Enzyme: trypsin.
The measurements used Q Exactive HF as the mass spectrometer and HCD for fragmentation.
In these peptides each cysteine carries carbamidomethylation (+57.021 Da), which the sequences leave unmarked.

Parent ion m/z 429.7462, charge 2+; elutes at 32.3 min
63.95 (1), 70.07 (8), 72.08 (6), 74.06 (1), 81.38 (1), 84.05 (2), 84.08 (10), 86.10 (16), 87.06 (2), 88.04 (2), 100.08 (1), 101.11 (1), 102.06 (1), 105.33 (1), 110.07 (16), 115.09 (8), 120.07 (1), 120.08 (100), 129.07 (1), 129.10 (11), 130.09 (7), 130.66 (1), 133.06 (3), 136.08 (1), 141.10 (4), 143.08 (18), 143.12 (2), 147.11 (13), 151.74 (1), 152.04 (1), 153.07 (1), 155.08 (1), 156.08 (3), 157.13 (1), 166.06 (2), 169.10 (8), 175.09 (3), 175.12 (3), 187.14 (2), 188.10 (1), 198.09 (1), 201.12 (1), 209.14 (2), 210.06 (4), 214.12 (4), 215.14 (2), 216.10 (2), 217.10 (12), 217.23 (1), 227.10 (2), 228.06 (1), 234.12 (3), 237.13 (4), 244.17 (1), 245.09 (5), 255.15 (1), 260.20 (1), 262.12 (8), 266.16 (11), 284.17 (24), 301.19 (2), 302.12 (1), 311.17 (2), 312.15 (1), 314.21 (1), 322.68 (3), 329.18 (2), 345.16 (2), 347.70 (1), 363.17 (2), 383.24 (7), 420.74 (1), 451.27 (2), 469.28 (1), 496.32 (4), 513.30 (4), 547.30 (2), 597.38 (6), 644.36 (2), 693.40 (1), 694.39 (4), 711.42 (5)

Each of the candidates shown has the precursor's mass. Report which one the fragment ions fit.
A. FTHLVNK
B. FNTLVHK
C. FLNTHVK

Which one? B, FNTLVHK. How many b and y ions does each candidate match? 2 for A, 8 for B and 3 for C.

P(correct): 99%
Annotated peaks:
72.08,Imm-V
74.06,Imm-T
84.08,Imm-K-NH3
86.10,Imm-L/I
87.06,Imm-N
101.11,Imm-K
110.07,Imm-H
120.08,Imm-F
129.10,y1-H2O
130.09,y1-NH3
147.11,y1
187.14,TL-CO internal
188.10,NT-CO internal
198.09,NT-H2O internal
209.14,VH-CO internal
215.14,TL internal
216.10,NT internal
234.12,a2
237.13,VH internal
245.09,b2-NH3
262.12,b2
266.16,y2-H2O
284.17,y2
311.17,NTL-H2O internal
314.21,TLV internal
329.18,NTL internal
345.16,b3-H2O
347.70,y6-NH3++
363.17,b3
383.24,y3
420.74,prec-H2O++
451.27,TLVH internal
496.32,y4
597.38,y5
693.40,y6-H2O
694.39,y6-NH3
711.42,y6